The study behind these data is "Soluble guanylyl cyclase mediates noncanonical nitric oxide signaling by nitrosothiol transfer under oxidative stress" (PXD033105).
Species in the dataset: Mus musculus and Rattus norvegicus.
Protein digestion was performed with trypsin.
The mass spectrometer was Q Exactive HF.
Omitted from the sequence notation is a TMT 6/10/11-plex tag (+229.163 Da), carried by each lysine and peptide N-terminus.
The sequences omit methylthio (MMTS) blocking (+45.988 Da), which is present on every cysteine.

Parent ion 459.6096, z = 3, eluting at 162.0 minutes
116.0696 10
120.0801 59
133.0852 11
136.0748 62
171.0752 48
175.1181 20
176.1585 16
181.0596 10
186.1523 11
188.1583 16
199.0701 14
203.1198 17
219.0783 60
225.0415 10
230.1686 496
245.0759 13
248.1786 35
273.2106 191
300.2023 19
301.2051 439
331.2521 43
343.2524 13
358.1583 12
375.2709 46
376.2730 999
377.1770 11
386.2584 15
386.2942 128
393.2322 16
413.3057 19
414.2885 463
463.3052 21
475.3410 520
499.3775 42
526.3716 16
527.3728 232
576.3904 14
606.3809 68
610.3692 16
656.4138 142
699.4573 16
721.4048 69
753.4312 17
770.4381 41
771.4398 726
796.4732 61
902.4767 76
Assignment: AILEDMVK
Estimated confidence: 0.99
Mods: only the fixed ones; Matched intensity: 86%; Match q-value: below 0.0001; Protein match: Long-chain-fatty-acid--CoA ligase 1 (Acsl1, P18163); Location: 634-641; Protein's organism: Rattus norvegicus; Neutral mass: 1375.807 Da; Order not shown by the fragments: none
Ion assignments: cleaved tag = 230.17, int(ED) = 245.08, a1 = 273.21, b1 = 301.21, int(LED) = 358.16, y1 = 376.27, a2 = 386.29, b2 = 414.29, y2 = 475.34, a3 = 499.38, b3 = 527.37, y3 = 606.38, b4 = 656.41, y4 = 721.40, b5-H2O = 753.43, b5 = 771.44, b6 = 902.48